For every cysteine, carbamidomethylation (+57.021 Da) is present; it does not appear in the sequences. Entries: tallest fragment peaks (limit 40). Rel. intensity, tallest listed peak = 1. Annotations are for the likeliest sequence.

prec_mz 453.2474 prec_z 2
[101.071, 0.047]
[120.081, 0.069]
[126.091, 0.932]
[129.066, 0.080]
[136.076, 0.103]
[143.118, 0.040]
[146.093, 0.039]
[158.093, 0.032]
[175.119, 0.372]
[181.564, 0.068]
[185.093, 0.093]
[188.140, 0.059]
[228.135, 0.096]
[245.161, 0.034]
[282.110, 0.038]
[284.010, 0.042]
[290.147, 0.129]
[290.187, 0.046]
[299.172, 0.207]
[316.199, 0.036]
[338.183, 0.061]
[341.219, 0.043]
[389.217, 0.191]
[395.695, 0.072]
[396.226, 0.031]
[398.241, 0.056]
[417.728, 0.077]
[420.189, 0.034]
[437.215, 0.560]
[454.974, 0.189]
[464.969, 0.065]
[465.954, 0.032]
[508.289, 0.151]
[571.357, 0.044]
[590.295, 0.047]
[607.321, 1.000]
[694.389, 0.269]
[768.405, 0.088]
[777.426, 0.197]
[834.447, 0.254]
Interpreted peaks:
101.071: a2
120.081: immonium F
126.091: immonium K(ac)-NH3
129.066: b2
143.118: immonium K(ac)
158.093: y1-NH3
175.119: y1
228.135: GK[Acetyl] internal
290.147: y2
299.172: b3
341.219: K[Acetyl]K[Acetyl] internal
389.217: y5 2+
398.241: GK[Acetyl]K[Acetyl] internal
417.728: y6 2+
420.189: y3-NH3
437.215: y3
590.295: y4-NH3
607.321: y4
777.426: y5
834.447: y6
Suggested sequence: AGK[Acetyl]K[Acetyl]FDR
Probability correct: 0.90
PTMs: acetylation on K3 and acetylation on K4
Monoisotopic mass: 904.4767 Da
Precursor error: +4.0 ppm
Intensity explained: 74%
Cleavages seen: 6 of 6
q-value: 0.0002
Precursor neutral mass: 904.480 Da
Stretches of unproven order: none

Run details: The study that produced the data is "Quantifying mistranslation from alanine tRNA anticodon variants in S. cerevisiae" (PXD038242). Origin (species): Saccharomyces cerevisiae. Sample conditions: material: cells; medium: medium lacking leucine and uracil. Protease for the digest: trypsin. Precursors were fragmented using HCD; instrument: Orbitrap Eclipse.